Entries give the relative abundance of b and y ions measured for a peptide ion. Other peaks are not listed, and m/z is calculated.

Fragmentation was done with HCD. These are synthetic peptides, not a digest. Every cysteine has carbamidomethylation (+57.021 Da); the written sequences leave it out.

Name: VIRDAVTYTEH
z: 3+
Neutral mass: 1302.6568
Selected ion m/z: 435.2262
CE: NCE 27
#m/e | Int. | ion
156.08 | 52 | y1
193.59 | 1 | y3++
213.16 | 1 | b2
242.65 | 3 | b4++
275.12 | 7 | y4++
278.17 | 8 | b5++
285.12 | 14 | y2
325.64 | 9 | y5++
327.70 | 1 | b6++
369.26 | 2 | b3
378.22 | 8 | b7++
386.17 | 45 | y3
484.29 | 9 | b4
546.26 | 9 | y9++
549.23 | 46 | y4
555.32 | 100 | b5
602.80 | 13 | y10++
650.28 | 67 | y5
654.39 | 58 | b6
749.35 | 2 | y6
755.44 | 11 | b7

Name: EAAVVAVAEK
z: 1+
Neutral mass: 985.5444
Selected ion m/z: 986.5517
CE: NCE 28
#m/e | Int. | ion
147.11 | 2 | y1
201.09 | 3 | b2
272.12 | 16 | b3
276.16 | 4 | y2
347.19 | 21 | y3
371.19 | 43 | b4
446.26 | 33 | y4
470.26 | 39 | b5
517.30 | 45 | y5
541.30 | 100 | b6
616.37 | 27 | y6
640.37 | 37 | b7
711.40 | 21 | b8
715.43 | 7 | y7
786.47 | 6 | y8
840.45 | 11 | b9
857.51 | 3 | y9

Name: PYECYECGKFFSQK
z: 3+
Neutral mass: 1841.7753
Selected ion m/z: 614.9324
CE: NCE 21
#m/e | Int. | ion
147.11 | 3 | y1
261.12 | 22 | b2
390.17 | 9 | b3
501.25 | 11 | y8++
550.20 | 3 | b4
647.30 | 9 | y10++
656.34 | 9 | y5
713.26 | 3 | b5
727.32 | 27 | y11++
791.84 | 100 | y12++
841.46 | 3 | y7
842.30 | 4 | b6
848.84 | 3 | b13++
873.37 | 61 | y13++

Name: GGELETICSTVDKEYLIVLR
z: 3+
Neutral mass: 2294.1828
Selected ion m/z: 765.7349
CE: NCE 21
#m/e | Int. | ion
115.05 | 10 | b2
175.12 | 4 | y1
244.09 | 39 | b3
357.18 | 23 | b4
387.27 | 5 | y3
486.22 | 22 | b5
500.36 | 11 | y4
517.32 | 2 | y8++
574.84 | 7 | y9++
587.27 | 8 | b6
613.44 | 9 | y5
624.37 | 5 | y10++
674.90 | 3 | y11++
700.35 | 6 | b7
718.41 | 13 | y12++
776.50 | 8 | y6
798.43 | 48 | y13++
841.88 | 4 | b15++
854.97 | 37 | y14++
898.42 | 5 | b16++
905.49 | 99 | y15++
970.01 | 100 | y16++
1026.56 | 43 | y17++

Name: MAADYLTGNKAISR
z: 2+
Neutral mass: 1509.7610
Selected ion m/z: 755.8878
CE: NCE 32
#m/e | Int. | ion
175.12 | 9 | y1
203.08 | 34 | b2
262.15 | 11 | y2
274.12 | 14 | b3
373.22 | 1 | y7++
375.24 | 7 | y3
389.15 | 27 | b4
423.74 | 10 | y8++
446.27 | 12 | y4
480.29 | 9 | y9++
552.21 | 11 | b5
561.82 | 21 | y10++
574.37 | 7 | y5
619.33 | 14 | y11++
654.85 | 22 | y12++
665.30 | 3 | b6
688.41 | 8 | y6
690.37 | 16 | y13++
745.43 | 53 | y7
766.34 | 2 | b7
846.48 | 100 | y8
959.56 | 56 | y9
1122.63 | 26 | y10
1136.54 | 2 | b11
1237.65 | 20 | y11
1249.62 | 2 | b12
1308.69 | 14 | y12
1379.73 | 4 | y13

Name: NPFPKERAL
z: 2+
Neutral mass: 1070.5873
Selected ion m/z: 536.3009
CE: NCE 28
#m/e | Int. | ion
132.10 | 2 | y1
212.10 | 14 | b2
357.22 | 11 | y6++
359.17 | 31 | b3
430.75 | 34 | y7++
435.24 | 2 | b7++
479.28 | 29 | y8++
488.28 | 5 | y4
616.38 | 6 | y5
713.43 | 100 | y6
860.50 | 18 | y7

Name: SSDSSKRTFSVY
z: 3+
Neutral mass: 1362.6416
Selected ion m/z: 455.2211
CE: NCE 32
#m/e | Int. | ion
175.07 | 25 | b2
182.08 | 100 | y1
281.15 | 3 | y2
290.10 | 10 | b3
377.13 | 2 | b4
425.21 | 2 | b8++
498.74 | 6 | b9++
542.26 | 10 | b10++
591.79 | 3 | b11++
595.30 | 4 | y10++
638.81 | 3 | y11++
772.40 | 2 | y6
996.47 | 4 | b9
1083.51 | 4 | b10